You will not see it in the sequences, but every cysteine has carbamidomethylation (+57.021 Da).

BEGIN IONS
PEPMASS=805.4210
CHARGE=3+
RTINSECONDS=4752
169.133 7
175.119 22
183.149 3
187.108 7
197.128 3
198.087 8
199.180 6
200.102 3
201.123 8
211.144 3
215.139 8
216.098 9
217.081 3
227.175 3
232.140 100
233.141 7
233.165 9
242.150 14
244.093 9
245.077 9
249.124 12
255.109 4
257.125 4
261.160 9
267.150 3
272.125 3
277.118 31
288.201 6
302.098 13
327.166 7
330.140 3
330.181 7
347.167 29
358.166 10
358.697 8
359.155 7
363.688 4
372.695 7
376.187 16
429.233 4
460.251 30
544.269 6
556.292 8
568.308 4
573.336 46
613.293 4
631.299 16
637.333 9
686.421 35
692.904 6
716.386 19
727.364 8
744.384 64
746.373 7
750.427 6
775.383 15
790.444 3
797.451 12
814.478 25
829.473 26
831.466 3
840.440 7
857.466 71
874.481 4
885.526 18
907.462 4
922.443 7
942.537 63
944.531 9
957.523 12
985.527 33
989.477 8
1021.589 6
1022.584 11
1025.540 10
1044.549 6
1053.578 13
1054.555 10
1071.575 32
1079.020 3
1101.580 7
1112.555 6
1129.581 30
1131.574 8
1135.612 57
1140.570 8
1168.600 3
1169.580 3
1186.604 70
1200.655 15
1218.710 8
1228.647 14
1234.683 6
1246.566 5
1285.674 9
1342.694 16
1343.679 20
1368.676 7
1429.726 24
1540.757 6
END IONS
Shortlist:
1. QRVCSLIQSGVDEGAQLLLDGR: 99%
Mods: only the fixed ones | Calculated mass: 2413.2384 Da | Precursor mass error: +1.2 ppm | Matched intensity: 71% | From protein: methylmalonate-semialdehyde dehydrogenase (CoA acylating) (DPMN_094828, A0A9D4L5R8) | Position in protein: 353-374
Fragment assignments: y1 = 175.119 | int(QS-H2O) = 198.087 | int(LI-CO) = 199.180 | int(AQ) = 200.102 | int(SL) = 201.123 | int(QS) = 216.098 | int(DE-CO) = 217.081 | int(LI) = 227.175 | y2 = 232.140 | int(IQ) = 242.150 | int(DE) = 245.077 | int(GAQ) = 257.125 | int(GVD) = 272.125 | int(DEG) = 302.098 | y3-NH3 = 330.140 | y3 = 347.167 | int(SGVD) = 359.155 | b6-H2O^2 = 363.688 | b6^2 = 372.695 | b7^2 = 429.233 | y4 = 460.251 | b4 = 544.269 | b10-H2O^2 = 556.292 | y5 = 573.336 | b5-H2O = 613.293 | b5 = 631.299 | y6 = 686.421 | a6 = 716.386 | b6 = 744.384 | y7-NH3 = 797.451 | y7 = 814.478 | a7 = 829.473 | b7-NH3 = 840.440 | b7 = 857.466 | y9 = 942.537 | b8 = 985.527 | b19-H2O^2 = 1025.540 | y10-H2O = 1053.578 | b9-H2O = 1054.555 | y10 = 1071.575 | a10 = 1101.580 | b10-NH3 = 1112.555 | b10 = 1129.581 | y11-H2O = 1168.600 | y11-NH3 = 1169.580 | y11 = 1186.604 | a11 = 1200.655 | b11 = 1228.647 | y12 = 1285.674 | y13 = 1342.694 | b12 = 1343.679 | y14 = 1429.726 | y15-NH3 = 1540.757

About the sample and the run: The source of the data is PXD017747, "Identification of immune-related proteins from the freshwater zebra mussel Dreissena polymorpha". The analysed material came from Dreissena polymorpha. Cleavage enzyme: trypsin. Mass spectrometer: Q Exactive HF.